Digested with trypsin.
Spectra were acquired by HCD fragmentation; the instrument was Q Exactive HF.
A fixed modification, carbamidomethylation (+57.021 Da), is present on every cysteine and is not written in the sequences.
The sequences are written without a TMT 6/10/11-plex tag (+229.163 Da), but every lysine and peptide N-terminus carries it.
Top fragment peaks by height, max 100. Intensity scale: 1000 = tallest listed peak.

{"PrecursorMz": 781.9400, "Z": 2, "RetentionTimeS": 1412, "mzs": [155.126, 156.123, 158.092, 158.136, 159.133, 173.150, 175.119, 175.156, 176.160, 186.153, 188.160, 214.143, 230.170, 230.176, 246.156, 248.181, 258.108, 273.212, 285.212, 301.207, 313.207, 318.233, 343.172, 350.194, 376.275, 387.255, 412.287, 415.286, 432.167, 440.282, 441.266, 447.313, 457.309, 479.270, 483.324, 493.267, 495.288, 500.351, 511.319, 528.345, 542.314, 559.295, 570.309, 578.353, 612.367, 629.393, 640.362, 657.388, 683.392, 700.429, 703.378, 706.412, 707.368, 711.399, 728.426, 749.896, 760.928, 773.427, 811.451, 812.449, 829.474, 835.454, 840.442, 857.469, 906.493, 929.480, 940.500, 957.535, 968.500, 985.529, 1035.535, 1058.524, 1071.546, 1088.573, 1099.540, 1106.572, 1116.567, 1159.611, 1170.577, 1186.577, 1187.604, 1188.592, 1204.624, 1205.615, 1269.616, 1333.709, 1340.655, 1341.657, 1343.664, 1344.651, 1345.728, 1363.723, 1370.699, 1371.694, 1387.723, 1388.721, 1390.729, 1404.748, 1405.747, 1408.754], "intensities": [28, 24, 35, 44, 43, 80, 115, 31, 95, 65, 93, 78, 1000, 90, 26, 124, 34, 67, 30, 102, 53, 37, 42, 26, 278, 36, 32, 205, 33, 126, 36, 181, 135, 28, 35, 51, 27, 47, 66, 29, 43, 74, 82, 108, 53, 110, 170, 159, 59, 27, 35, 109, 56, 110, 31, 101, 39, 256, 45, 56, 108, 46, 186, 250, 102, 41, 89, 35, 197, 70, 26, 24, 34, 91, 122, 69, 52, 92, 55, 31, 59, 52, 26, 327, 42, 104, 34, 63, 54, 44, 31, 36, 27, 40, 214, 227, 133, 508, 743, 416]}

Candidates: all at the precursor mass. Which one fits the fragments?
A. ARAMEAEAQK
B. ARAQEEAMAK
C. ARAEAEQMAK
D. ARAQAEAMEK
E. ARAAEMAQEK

Best fit: C
b and y ion matches: 7 for A, 12 for B, 18 for C, 7 for D and 9 for E.

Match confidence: high
Annotation:
m/z 230.170: cleaved tag
m/z 273.212: a1
m/z 301.207: b1
m/z 376.275: y1
m/z 440.282: b2-17
m/z 447.313: y2
m/z 457.309: b2
m/z 493.267: b7(2+)
m/z 500.351: a3
m/z 511.319: b3-17
m/z 528.345: b3
m/z 578.353: y3
m/z 629.393: a4
m/z 640.362: b4-17
m/z 657.388: b4
m/z 700.429: a5
m/z 706.412: y4
m/z 711.399: b5-17
m/z 728.426: b5
m/z 773.427: precursor-17(2+)
m/z 829.474: a6
m/z 835.454: y5
m/z 840.442: b6-17
m/z 857.469: b6
m/z 906.493: y6
m/z 957.535: a7
m/z 968.500: b7-17
m/z 985.529: b7
m/z 1035.535: y7
m/z 1088.573: a8
m/z 1099.540: b8-17
m/z 1106.572: y8
m/z 1116.567: b8
m/z 1159.611: a9
m/z 1170.577: b9-17
m/z 1187.604: b9
Further peaks fit a co-eluting peptide: M(ox)QELQEAQNAR, charge 2, m/z 781.89; its peaks: y1 175.119, y2 246.156, y5 559.295, y8 929.480, y9 1058.524, y10 1186.577